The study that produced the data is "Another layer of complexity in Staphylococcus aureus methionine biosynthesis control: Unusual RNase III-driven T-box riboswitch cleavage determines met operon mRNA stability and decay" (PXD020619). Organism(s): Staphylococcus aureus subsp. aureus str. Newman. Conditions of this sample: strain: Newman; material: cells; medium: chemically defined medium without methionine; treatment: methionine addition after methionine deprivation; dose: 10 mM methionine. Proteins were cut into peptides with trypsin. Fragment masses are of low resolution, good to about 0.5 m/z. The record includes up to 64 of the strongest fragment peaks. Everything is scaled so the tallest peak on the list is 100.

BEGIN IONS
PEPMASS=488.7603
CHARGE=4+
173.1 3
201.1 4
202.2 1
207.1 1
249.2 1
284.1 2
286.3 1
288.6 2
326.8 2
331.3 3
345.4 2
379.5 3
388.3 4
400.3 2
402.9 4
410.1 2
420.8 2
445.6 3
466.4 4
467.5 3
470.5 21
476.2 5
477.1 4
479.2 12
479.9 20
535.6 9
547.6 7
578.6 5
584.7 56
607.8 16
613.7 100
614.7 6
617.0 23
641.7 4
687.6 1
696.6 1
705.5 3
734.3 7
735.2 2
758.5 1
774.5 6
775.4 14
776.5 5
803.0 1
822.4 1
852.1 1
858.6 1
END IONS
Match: LSFHGQSTIYLEGNNK(+8.01)K(+8.01)
Confidence: 99%
Elemental formula: C74[13C]12H134N20[15N]4O27 | Precursor error: -0.7 ppm | Explained intensity: 55% | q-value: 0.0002 | Source protein: UPF0173 metal-dependent hydrolase NWMN_1601 (NWMN_1601, A6QHP1) | Taxon: Staphylococcus aureus | Neutral mass: 1951.012 Da | Order not shown by the fragments: G5-L11, E12-N14, N15-K17
Peak annotations: 173.1 (a(2)) | 201.1 (b(2)) | 388.3 (y(3)-17) | 420.8 (b(8)-18(2+)) | 535.6 (y(14)(3+)) | 584.7 (y(15)(3+)) | 607.8 (y(16)-18(3+)) | 613.7 (y(16)(3+)) | 705.5 (y(6)) | 734.3 (y(13)(2+)) | 774.5 (b(14)(2+))